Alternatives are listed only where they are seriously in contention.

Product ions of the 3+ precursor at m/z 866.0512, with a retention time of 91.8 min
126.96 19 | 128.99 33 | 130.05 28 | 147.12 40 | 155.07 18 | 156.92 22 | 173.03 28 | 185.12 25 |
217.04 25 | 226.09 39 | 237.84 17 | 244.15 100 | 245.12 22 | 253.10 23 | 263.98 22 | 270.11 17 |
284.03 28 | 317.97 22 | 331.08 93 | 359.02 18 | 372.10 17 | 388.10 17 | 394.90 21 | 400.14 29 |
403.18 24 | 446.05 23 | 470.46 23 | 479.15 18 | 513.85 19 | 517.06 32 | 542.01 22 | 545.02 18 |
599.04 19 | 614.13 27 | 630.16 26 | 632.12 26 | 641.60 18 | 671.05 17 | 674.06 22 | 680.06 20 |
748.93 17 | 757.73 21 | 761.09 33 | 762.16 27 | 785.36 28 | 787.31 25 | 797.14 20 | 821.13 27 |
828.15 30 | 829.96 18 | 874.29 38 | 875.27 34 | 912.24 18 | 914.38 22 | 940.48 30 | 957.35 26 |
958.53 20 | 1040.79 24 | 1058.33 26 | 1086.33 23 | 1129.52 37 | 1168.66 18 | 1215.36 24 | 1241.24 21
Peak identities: 147.12 y1 +K, 244.15 y2 +P, 331.08 y3 +S, 517.06 y5 +SV, 632.12 y6 +D, 761.09 y7 +E, 874.29 y8 +L, 828.15 b7, 957.35 b8 +E, 479.15 b8^2, 1129.52 b10 +GD, 1040.79 b18^2, 128.99 y1-H2O, 226.09 y2-H2O, 614.13 y6-H2O, 630.16 b11^2 or a5, 958.53 b8 13C
ID: [Carbamyl]-SKDHFGLEGDEESTM[Oxidation]LEDSVSPK
How sure: unlikely, 25%
Other candidates: SK[Carbamyl]DHFGLEGDEESTM[Oxidation]LEDSVSPK [unlikely, 15%]; another sequence or form [possible, 60%]
The fragments leave the site open.
Precursor neutral mass: 2595.132 Da

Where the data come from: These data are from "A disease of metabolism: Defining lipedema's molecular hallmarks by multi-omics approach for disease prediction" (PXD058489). Organism of origin: Homo sapiens. Experimental condition: run type: fraction series; material: subcutaneous adipose tissue; fraction: gel slice 1. Digestion enzyme: trypsin. Spectra from Orbitrap Fusion Lumos. Fragment tolerance: 0.5 m/z.